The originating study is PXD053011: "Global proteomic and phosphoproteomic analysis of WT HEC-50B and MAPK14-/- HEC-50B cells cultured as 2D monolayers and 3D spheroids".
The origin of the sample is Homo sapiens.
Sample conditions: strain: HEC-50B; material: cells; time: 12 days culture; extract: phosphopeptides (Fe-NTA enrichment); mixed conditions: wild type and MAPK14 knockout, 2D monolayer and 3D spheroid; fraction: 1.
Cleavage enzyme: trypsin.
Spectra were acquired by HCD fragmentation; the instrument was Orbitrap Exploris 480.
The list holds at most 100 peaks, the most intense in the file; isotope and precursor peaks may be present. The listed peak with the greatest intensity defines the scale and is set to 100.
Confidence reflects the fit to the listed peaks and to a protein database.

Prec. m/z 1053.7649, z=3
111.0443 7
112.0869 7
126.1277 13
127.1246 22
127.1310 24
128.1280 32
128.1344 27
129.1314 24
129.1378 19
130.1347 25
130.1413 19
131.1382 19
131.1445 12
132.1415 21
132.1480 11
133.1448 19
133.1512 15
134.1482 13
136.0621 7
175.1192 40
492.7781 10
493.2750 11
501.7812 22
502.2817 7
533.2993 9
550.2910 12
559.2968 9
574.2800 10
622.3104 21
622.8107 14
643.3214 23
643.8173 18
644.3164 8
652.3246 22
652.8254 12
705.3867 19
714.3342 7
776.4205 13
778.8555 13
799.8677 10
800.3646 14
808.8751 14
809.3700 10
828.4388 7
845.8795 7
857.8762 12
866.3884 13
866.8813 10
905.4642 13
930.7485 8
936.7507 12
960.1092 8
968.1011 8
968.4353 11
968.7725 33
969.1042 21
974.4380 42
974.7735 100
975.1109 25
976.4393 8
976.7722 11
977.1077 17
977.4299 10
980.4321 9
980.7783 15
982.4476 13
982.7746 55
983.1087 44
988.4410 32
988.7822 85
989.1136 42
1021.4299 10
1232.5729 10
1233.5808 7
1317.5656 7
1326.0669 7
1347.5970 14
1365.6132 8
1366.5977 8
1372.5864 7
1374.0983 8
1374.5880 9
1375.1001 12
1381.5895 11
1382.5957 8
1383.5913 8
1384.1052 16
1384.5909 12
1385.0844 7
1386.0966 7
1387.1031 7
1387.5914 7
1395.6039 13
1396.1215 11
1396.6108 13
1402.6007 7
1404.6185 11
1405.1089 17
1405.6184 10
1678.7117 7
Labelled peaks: {"175.12": "y1 +R", "533.30": "b2 +[+304.2071]-NN", "705.39": "b4 +TA", "776.42": "b5 +A", "905.46": "b6 +E", "828.44": "y9-H3PO4", "492.78": "y10-H3PO4++", "550.29": "y11-H3PO4++", "1365.61": "y13-H2O", "1366.60": "y13-NH3", "643.32": "y13-H3PO4++", "808.88": "y16-H3PO4++", "866.39": "y17-H3PO4++", "1232.57": "b9-H3PO4", "1347.60": "b10-H3PO4", "1678.71": "b13-H3PO4", "112.09": "Imm-R-NH3", "126.13": "reporter", "127.12": "reporter", "127.13": "reporter", "128.13": "reporter", "128.13": "reporter", "129.13": "reporter", "129.14": "reporter", "130.13": "reporter", "130.14": "reporter", "131.14": "reporter", "131.14": "reporter", "132.14": "reporter", "132.15": "reporter", "133.14": "reporter", "133.15": "reporter", "134.15": "reporter", "493.28": "y10-H3PO4++ M+1", "643.82": "y13-H3PO4++ M+1", "644.32": "y13-H3PO4++ M+2", "809.37": "y16-H3PO4++ M+1", "1233.58": "b9-H3PO4 M+1"}
Sequence: [+304.2071]-NNTAAET[+79.9663]EDDESDGEDRGGGTS[+79.9663]GVRR
Conf.: tentative
Could also be: [+304.2071]-NNTAAET[+79.9663]EDDESDGEDRGGGT[+79.9663]SGVRR, speculative; [+304.2071]-NNTAAET[+79.9663]EDDES[+79.9663]DGEDRGGGTSGVRR, speculative
The site of the modification is ambiguous.
Protein match: Isoform 2 of Nipped-B-like protein (NIPBL, Q6KC79-2)
Protein's organism: Homo sapiens
Observed mass: 3158.273 Da